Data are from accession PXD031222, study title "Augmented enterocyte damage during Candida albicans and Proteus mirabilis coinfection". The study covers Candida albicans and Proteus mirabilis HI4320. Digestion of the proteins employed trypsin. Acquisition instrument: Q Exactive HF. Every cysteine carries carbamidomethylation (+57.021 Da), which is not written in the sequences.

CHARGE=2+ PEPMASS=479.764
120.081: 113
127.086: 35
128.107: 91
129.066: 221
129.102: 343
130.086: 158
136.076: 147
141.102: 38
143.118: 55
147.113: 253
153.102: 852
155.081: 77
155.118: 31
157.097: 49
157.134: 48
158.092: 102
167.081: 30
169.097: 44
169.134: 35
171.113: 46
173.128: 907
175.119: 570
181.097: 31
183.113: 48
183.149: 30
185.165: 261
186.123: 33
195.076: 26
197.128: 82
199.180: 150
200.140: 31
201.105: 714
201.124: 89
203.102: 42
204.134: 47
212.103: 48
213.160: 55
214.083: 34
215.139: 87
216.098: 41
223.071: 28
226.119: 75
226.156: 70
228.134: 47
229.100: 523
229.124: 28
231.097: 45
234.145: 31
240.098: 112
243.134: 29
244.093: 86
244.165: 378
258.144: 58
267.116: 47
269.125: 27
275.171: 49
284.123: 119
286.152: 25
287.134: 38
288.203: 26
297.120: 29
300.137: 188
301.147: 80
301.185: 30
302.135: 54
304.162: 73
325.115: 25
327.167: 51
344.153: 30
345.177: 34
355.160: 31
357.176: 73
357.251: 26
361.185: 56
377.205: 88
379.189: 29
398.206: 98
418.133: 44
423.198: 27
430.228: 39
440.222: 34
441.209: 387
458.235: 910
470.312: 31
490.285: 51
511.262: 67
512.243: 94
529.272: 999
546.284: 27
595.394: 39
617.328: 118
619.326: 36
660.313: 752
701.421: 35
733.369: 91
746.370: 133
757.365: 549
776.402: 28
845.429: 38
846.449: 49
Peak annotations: 175.119 -> y1, 304.162 -> y2, 546.284 -> y4, 617.328 -> y5, 746.370 -> y6, 845.429 -> y7, 213.160 -> b2, 158.092 -> y1-NH3, 286.152 -> y2-H2O, 287.134 -> y2-NH3, 185.165 -> a2
Assignment: IVEALEER
Est. probability: 0.90
Mods: none
Elemental formula: C41H71N11O15
Calculated monoisotopic mass: 957.5131 Da
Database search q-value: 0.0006
Protein: Hydrogenase 2 maturation protease (hybD, B4F2X1)
Further peaks fit a co-eluting peptide: SIPMAPGER/2 at m/z 479.25, with 201.124 -> b2, 361.185 -> y3, 458.235 -> y4, 529.272 -> y5, 660.313 -> y6, 757.365 -> y7